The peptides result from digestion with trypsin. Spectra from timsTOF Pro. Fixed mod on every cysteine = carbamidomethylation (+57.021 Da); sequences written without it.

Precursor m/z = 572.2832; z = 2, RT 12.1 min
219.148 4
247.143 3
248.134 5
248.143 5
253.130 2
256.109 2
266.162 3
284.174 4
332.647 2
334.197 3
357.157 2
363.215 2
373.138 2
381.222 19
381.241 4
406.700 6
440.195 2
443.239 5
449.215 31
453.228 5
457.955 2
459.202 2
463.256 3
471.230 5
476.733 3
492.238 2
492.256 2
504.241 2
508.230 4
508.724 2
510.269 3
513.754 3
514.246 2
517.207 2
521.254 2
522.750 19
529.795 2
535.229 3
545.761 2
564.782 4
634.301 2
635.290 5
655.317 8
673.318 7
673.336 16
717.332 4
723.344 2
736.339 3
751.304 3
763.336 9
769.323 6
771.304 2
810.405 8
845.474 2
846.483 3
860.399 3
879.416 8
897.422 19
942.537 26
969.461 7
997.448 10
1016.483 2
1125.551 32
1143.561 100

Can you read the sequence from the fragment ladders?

With m/z 572.2832 and charge 2+, the precursor has a neutral mass of 1142.552 Da.

Series: y; read from: C-terminus; start: water plus a proton (19.018):
y2 284.174: +265.156 = possibly H + K
y3 381.222: +97.048 = P
y4 510.269: +129.047 = E
y5 673.336: +163.067 = Y
y6 810.405: +137.069 = H
y7 897.422: +87.017 = S
From the final y ion to the whole peptide (MH+): 246.14 = possibly F + V

b ions: N-terminus first, starting mass one proton (1.007):
b2 247.143: +246.136 = possibly F + V
b4 471.230: +224.087 = possibly H + S
b5 634.301: +163.071 = Y
b6 763.336: +129.035 = E
b7 860.399: +97.063 = P
b8 997.448: +137.049 = H
Whole peptide (MH+, less water) minus the last b ion: 128.10 = K

The steps fix [246.136 Da]SHYEPHK, where a mass stands for residues that they leave open.

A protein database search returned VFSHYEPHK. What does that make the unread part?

Gap 246.136 -> VF (246.137)
Calculated mass 1142.551 Da; observed 1142.552 Da.

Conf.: very high, 99%
Peak annotations:
284.174,y2 +HK
381.222,y3 +P
510.269,y4 +E
673.336,y5 +Y
810.405,y6 +H
897.422,y7 +S
449.215,y7^2
522.750,y8^2 +F
247.143,b2 +VF
471.230,b4 +SH
634.301,b5 +Y
763.336,b6 +E
860.399,b7 +P
997.448,b8 +H
266.162,y2-H2O
363.215,y3-H2O
492.256,y4-H2O
655.317,y5-H2O
879.416,y7-H2O
453.228,b4-H2O
219.148,a2
443.239,a4
969.461,a8
1143.561,prec
517.207,internal-SHYE
535.229,internal-FSHY